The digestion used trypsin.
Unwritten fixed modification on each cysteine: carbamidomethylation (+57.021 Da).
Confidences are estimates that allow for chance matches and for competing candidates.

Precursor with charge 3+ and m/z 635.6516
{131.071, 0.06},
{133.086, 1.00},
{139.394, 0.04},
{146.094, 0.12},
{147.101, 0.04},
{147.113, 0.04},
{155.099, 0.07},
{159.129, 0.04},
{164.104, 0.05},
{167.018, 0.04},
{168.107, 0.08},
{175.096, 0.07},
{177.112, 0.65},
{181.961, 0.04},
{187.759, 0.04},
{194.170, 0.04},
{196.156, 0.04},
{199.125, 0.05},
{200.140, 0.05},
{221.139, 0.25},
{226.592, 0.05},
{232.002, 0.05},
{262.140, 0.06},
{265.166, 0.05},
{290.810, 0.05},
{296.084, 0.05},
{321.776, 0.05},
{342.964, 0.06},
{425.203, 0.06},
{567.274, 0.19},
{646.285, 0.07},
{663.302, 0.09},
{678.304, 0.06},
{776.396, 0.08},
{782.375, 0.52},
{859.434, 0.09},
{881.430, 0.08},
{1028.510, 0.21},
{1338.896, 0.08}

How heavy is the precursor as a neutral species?
Computed: 1903.933 Da. Method: (m/z − 1.00728) × 3.

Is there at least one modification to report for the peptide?
Nope.

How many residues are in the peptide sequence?
17 amino acid residues.

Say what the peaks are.
147.11 -> y1 | 262.14 -> y2 | 425.20 -> y3 | 567.27 -> y5 | 782.38 -> y7 | 881.43 -> y8 | 1028.51 -> y9 | 200.14 -> b2 | 663.30 -> b6 | 776.40 -> b7 | 678.30 -> y6-NH3 | 646.29 -> b6-NH3 | 859.43 -> b8-H2O

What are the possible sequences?
AKYDANITFVSQAAYDK
Conf.: secure

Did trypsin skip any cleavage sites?
1, after K2.

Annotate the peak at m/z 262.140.
The ion at m/z 262.140 is y2, corresponding to the last 2 residues (DK), charge 1+.

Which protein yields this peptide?
Urease subunit beta (ureB, P69996, Helicobacter pylori), residues 485 to 501.

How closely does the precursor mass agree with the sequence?
The error is +0.7 ppm relative to the theoretical m/z of 635.6511.